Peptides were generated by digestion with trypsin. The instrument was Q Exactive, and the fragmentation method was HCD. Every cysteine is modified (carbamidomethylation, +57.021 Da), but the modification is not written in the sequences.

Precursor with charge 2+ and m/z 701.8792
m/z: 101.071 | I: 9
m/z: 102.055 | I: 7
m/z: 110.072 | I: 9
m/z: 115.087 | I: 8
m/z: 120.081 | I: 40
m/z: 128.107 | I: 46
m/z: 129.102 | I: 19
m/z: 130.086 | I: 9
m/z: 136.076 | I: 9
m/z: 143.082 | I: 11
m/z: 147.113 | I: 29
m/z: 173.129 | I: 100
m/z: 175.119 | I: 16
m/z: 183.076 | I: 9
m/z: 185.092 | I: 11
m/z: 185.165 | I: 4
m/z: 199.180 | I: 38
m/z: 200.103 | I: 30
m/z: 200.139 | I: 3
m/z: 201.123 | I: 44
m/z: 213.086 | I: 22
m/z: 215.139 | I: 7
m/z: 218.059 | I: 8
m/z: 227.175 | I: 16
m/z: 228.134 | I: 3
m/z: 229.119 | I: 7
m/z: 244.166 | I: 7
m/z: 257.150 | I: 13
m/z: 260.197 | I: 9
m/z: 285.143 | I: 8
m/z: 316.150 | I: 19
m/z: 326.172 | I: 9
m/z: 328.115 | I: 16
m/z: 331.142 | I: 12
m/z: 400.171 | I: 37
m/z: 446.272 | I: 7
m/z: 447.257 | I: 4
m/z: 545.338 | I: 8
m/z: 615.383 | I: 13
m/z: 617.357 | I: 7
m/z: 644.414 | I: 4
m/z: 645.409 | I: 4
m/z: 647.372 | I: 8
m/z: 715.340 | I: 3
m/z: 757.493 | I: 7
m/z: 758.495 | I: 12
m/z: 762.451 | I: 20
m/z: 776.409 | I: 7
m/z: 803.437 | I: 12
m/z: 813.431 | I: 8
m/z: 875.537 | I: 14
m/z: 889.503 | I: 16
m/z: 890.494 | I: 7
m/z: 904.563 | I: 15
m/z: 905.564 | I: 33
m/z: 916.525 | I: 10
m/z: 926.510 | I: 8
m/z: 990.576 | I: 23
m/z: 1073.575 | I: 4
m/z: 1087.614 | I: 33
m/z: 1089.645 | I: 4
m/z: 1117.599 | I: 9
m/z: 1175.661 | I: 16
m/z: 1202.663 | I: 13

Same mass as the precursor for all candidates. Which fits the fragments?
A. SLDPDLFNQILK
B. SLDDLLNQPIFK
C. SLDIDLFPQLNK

The answer is SLDPDLFNQILK, option A.

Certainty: very strong
Marked peaks:
Q immonium: 101.071
F immonium: 120.081
y1-H2O: 129.102
y1-NH3: 130.086
y1: 147.113
a2: 173.129
b2: 201.123
y2: 260.197
b3: 316.150
internal LDP: 326.172
internal DPD: 328.115
y5: 615.383
internal PDLFNQ: 715.340
y6: 762.451
y7: 875.537
y9: 1087.614